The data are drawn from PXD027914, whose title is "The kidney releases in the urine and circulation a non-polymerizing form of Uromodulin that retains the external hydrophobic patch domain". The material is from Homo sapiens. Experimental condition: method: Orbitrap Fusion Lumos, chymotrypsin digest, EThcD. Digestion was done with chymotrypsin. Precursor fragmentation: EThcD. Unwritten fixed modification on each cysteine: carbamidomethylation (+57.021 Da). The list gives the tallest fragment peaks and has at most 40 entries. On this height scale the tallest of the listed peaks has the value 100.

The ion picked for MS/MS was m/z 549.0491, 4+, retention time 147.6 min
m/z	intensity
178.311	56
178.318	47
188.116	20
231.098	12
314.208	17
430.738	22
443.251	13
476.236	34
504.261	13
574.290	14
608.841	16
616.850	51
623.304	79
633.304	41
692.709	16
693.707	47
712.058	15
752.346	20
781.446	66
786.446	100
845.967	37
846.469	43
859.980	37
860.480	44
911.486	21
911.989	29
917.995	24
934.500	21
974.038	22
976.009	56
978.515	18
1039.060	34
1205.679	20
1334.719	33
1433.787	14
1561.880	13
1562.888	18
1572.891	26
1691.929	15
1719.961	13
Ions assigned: 231.098: b2 | 430.738: z7^2 | 476.236: c4 | 504.261: z4 | 608.841: z10^2 | 616.850: y10^2 | 623.304: c5 | 633.304: z5 | 692.709: z17^3 | 693.707: c17^3 | 752.346: c6 | 781.446: c13^2 | 786.446: z13^2 | 845.967: c14^2 | 846.469: c14^2 13C | 859.980: z14^2 | 860.480: z14^2 13C | 911.486: c15^2 | 911.989: c15^2 13C | 974.038: z16^2 | 976.009: c16^2 | 978.515: c8 | 1205.679: c10 | 1334.719: c11 | 1433.787: c12 | 1561.880: c13 | 1562.888: c13 13C | 1572.891: z13+1 | 1719.961: z14+1
Peptide candidates:
  TELDFELIKVEVKEMEKL 99%
Error: +1.0 ppm
Bonds covered: 14 of 17
Source protein: Olfactomedin-4 (OLFM4, Q6UX06)
Organism: Homo sapiens
Observed mass: 2192.167 Da
Order not shown by the fragments: L3-D4, K9-V10